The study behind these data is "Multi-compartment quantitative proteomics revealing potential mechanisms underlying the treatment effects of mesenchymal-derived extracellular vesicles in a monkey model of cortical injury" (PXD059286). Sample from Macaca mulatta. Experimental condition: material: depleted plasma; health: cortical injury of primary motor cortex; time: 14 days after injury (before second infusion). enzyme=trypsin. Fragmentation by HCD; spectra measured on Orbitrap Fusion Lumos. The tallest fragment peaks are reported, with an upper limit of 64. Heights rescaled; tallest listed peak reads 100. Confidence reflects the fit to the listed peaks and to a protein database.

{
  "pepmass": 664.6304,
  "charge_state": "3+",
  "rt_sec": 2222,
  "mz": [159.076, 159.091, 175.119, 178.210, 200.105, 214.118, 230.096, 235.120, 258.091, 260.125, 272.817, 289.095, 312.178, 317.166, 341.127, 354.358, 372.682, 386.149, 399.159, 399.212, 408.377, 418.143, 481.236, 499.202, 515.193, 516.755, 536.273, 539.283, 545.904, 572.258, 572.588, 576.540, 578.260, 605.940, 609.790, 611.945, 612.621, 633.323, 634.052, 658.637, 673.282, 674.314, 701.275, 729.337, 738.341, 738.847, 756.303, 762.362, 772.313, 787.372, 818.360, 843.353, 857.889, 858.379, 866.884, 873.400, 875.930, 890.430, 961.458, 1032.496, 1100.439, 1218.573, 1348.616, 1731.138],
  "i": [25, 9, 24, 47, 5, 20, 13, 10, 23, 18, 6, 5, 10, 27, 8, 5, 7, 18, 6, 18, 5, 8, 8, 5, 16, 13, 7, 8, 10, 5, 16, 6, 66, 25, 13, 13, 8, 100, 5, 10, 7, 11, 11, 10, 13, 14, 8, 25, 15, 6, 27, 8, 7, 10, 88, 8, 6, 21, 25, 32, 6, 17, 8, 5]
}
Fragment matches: b2 159.08 | immonium W 159.09 | y1 175.12 | y3²⁺ 200.11 | internal-PC(cam)-CO 230.10 | internal-PH 235.12 | internal-PC(cam) 258.09 | b3 260.13 | internal-C(cam)Q 289.10 | y2 312.18 | y5²⁺ 317.17 | y6-H2O²⁺ 372.68 | internal-PC(cam)Q 386.15 | y3 399.21 | internal-C(cam)QE 418.14 | y8²⁺ 481.24 | b5-H2O 499.20 | internal-PC(cam)QE 515.19 | y9²⁺ 516.76 | y4 536.27 | y14³⁺ 578.26 | y10²⁺ 609.79 | y15³⁺ 611.95 | y5 633.32 | parent-H2O³⁺ 658.64 | y11²⁺ 674.31 | internal-PC(cam)QEW 701.28 | y12-H2O²⁺ 729.34 | y12²⁺ 738.34 | y12²⁺ iso1 738.85 | b7-H2O 756.30 | y6 762.36 | internal-PC(cam)QEWA 772.31 | y13²⁺ 818.36 | y14-H2O²⁺ 857.89 | y14-NH3²⁺ 858.38 | y14²⁺ 866.88 | y7-NH3 873.40 | y7 890.43 | y8 961.46 | y9 1032.50 | y10 1218.57
Shortlist:
1. TGTPC(cam)QEWAAQEPHSHR	very strong, 99%
Theoretical neutral mass: 1990.8704 Da | Error: -0.5 ppm | Explained intensity: 78% | Backbone bonds with an ion: 15 of 16 | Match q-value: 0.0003 | Protein match: Plasminogen (PLG, P12545) | Residues: 498-514 | Order taken from the database: T1-G2